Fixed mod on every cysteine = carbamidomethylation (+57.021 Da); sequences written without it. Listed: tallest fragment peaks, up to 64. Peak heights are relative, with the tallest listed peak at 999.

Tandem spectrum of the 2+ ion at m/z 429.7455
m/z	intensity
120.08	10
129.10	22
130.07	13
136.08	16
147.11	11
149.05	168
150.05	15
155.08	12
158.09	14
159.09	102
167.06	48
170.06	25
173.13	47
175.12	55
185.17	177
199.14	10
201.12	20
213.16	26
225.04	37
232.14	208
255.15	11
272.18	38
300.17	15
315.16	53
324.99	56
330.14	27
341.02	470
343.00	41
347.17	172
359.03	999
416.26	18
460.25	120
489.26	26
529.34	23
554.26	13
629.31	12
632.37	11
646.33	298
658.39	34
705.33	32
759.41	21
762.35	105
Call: VLWDLGR
Reliability: likely
Lower-ranked matches: VILWGDR, long shot; VLWLDGR, long shot
Observed mass: 857.476 Da
Labelled peaks, taking the likeliest candidate: 158.09 -> y1-NH3+ | 159.09 -> imm W | 175.12 -> y1+ | 185.17 -> a2+ | 213.16 -> b2+ | 232.14 -> y2+ | 315.16 -> y5-NH3++ | 460.25 -> y4+ | 629.31 -> y5-NH3+ | 646.33 -> y5+ | 759.41 -> y6+

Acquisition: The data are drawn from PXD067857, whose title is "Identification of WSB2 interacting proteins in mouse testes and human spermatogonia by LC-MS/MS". Species listed for the study: Homo sapiens and Mus musculus. The sample: material: testis lysate; treatment: control IgG pull-down. Digestion: trypsin. What were the spectra measured on? Orbitrap Fusion Lumos. Where isotope peaks gave a fragment's charge, it was converted to its singly charged m/z.